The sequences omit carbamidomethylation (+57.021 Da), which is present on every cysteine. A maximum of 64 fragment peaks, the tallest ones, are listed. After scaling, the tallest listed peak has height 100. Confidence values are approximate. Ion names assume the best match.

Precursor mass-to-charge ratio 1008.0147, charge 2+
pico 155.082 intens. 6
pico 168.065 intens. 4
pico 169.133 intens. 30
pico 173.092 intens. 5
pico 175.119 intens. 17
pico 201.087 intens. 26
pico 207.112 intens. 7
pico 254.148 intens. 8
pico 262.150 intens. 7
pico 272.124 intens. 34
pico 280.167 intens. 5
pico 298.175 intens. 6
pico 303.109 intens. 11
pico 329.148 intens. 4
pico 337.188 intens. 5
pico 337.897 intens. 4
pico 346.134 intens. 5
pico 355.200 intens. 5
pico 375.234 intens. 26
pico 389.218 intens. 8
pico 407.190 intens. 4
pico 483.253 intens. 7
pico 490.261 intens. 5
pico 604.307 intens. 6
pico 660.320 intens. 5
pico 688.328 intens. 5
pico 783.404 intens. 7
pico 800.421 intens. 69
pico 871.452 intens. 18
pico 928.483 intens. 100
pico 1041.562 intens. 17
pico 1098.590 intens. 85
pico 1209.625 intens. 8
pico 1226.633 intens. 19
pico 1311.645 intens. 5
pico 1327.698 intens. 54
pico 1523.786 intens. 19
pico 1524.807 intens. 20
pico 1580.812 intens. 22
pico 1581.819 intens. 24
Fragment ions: y(1) (175.119), y(2) (262.150), y(3) (375.234), y(4) (490.261), y(5) (604.307), y(7) (800.421), y(8) (871.452), y(9) (928.483), y(10) (1041.562), y(11) (1098.590), y(12) (1226.633), y(13) (1327.698), y(16) (1580.812), b(2) (201.087), b(3) (272.124), b(7) (688.328), y(7)-NH3 (783.404), y(12)-NH3 (1209.625), a(2) (173.092), internal-GP (155.082), internal-GPV (254.148), internal-PVT-H2O (280.167), internal-PVT (298.175), internal-VND (329.148), internal-GPVT (355.200), internal-PVTQG (483.253), y(16) isotope (1581.819)
Sequence: AEAYGPVTQGIGAPVNDLSR - almost certain
Modifications: none
Elemental formula: C87H139N25O30
Calculated mass: 2014.0120 Da
Mass error: +1.4 ppm
Share of listed intensity explained: 82%
Backbone bonds with an ion: 15 of 19
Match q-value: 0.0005
Residues whose order the peaks leave open: A1-E2, G5-V7, P14-V15

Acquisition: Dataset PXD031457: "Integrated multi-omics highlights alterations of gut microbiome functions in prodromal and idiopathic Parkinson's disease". Sample conditions: organism: human gut metagenome; material: feces. Protein cleavage by trypsin. For these measurements the instrument was Q Exactive HF.